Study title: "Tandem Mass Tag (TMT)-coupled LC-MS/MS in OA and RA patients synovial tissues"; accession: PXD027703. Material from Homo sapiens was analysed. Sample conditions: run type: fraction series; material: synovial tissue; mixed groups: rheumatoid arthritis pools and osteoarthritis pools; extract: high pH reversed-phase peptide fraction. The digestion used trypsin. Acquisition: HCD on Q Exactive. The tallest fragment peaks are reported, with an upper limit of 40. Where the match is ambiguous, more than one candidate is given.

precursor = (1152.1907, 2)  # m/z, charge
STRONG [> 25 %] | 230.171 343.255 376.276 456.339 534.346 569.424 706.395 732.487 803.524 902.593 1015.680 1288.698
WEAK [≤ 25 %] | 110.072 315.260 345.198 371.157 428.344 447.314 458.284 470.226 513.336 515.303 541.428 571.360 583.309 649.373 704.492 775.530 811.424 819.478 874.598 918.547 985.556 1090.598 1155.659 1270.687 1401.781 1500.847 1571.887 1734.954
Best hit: [TMT6plex]-LLIYAVLPTGDVIGDSAK[TMT6plex]
Assignment confidence: confident
Modifications: a TMT 6/10/11-plex tag on the N-terminus and a TMT 6/10/11-plex tag on K18; Elemental formula: C101[13C]8H181N21[15N]2O30; Monoisotopic mass: 2302.3554 Da; Precursor error: +5.0 ppm; Share of listed intensity explained: 94%; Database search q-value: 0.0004; From protein: Alpha-2-macroglobulin (A2M, P01023); Position in protein: 540-557; Organism: Homo sapiens; Observed mass: 2302.367 Da
Peak labels:
230.171	whole tag
315.260	a1
343.255	b1
371.157	PTGD internal
376.276	y1
428.344	a2
447.314	y2
456.339	b2
470.226	PTGDV internal
534.346	y3
541.428	a3
569.424	b3
583.309	PTGDVI internal
649.373	y4
704.492	a4
706.395	y5
732.487	b4
775.530	a5
803.524	b5
819.478	y6
874.598	a6
902.593	b6
918.547	y7
1015.680	b7
1090.598	y9
1270.687	y11-H2O
1288.698	y11
1401.781	y12
1500.847	y13
1571.887	y14
1734.954	y15